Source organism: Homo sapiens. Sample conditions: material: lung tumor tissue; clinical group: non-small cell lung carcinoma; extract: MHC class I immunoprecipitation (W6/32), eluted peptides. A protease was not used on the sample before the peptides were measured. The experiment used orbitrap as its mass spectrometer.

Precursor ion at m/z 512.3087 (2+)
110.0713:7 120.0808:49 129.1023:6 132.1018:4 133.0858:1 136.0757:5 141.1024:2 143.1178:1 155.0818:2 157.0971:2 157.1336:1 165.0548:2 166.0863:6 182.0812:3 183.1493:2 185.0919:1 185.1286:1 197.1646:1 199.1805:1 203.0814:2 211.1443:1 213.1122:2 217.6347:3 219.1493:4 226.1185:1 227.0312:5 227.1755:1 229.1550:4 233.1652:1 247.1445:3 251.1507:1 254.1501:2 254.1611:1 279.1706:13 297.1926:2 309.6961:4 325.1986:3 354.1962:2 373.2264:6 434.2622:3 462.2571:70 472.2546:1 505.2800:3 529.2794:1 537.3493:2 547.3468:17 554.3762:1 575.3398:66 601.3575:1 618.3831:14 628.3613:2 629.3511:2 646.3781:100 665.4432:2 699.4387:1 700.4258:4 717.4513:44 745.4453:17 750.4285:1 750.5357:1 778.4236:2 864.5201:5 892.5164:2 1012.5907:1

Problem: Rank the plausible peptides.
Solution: {"RPAHLAVFL": "99%"}

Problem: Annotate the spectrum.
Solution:
110.0713: immonium H
120.0808: immonium F
132.1018: y1+
157.1336: int. LA-CO
185.1286: int. LA
219.1493: int. VF-CO
247.1445: int. VF
251.1507: int. HL
254.1611: b2+
279.1706: y2+
325.1986: b3+
373.2264: b7++
434.2622: y8++
462.2571: b4+
547.3468: a5+
575.3398: b5+
618.3831: a6+
628.3613: b6-H2O+
629.3511: b6-NH3+
646.3781: b6+
717.4513: a7+
745.4453: b7+
864.5201: a8+
892.5164: b8+

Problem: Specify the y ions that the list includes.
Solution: y1, y2 and y8.

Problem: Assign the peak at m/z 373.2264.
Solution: m/z 373.2264 corresponds to b7++, i.e. the first 7 residues (RPAHLAV), charge 2+.

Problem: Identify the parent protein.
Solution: Rho guanine nucleotide exchange factor 12 (ARHGEF12, Q9NZN5), residues 381 to 389.

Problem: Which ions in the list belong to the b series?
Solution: b2, b3, b4, b5, b6, b7 and b8.